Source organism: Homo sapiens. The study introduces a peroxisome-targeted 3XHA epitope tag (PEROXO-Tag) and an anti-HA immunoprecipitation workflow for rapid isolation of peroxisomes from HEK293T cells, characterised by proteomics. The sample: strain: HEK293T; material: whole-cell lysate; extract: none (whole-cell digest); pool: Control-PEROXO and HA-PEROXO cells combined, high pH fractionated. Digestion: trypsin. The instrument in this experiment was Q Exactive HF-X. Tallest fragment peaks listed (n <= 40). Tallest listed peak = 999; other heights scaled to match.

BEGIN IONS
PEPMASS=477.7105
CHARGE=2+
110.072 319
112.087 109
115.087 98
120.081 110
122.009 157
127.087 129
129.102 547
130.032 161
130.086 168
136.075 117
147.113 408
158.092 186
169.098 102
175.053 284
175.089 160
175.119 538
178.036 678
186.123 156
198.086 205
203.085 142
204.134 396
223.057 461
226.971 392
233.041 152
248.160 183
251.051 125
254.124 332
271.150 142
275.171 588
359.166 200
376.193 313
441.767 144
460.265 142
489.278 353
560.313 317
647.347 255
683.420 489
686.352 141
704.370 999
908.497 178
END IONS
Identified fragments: 112.09 = immonium R-17 | 122.01 = a1 | 158.09 = y1-17 | 175.12 = y1 | 223.06 = a2 | 233.04 = b2-18 | 251.05 = b2 | 359.17 = y3-17 | 376.19 = y3 | 489.28 = y4 | 560.31 = y5 | 647.35 = y6 | 686.35 = y7-18 | 704.37 = y7
Assignment: C[Methylthio]TGSAINSR
Confidence in the match: 99%
Other candidates: -
PTMs: methylthio (MMTS) blocking on C1 | Error: +0.6 ppm | Bond coverage: 6 of 8 | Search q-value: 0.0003 | Source protein: Protein kinase C theta type (PRKCQ, Q04759) | Residues: 209-217 | Taxon: Homo sapiens | Residues whose order the peaks leave open: C1-T2, N7-S8